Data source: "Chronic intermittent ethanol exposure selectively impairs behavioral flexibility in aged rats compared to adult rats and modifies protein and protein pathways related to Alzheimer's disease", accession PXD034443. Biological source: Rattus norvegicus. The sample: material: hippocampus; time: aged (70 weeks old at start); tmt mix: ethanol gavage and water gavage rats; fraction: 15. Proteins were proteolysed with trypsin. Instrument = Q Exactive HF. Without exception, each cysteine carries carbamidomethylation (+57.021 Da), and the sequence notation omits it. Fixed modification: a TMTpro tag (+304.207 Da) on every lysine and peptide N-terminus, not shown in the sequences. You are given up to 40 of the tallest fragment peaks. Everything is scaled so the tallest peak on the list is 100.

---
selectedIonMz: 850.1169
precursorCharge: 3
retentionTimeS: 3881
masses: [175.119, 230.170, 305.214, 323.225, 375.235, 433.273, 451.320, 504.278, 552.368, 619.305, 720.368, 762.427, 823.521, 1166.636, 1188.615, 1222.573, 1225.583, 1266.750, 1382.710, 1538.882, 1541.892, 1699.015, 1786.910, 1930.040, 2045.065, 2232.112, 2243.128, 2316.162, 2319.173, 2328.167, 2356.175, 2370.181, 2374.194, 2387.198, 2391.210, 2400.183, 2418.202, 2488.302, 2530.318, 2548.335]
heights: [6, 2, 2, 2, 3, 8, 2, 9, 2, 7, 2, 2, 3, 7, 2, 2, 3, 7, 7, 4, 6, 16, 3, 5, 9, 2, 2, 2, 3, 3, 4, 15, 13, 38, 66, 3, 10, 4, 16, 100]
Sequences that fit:
1. SIQEIQELDKDDESLR with a sodium ion in place of a proton (+21.982 Da); the site is not settled (prob. 40%)
Measured neutral mass: 2547.329 Da
Assigned peaks: 175.119 is y1 | 375.235 is y3 | 504.278 is y4 | 619.305 is y5 | 1166.636 is y7 | 1786.910 is y12 | 762.427 is b4 | 1382.710 is b9 | 1930.040 is b11 | 2045.065 is b12 | 2243.128 is b14-H2O | 2548.335 is parent | 305.214 is whole tag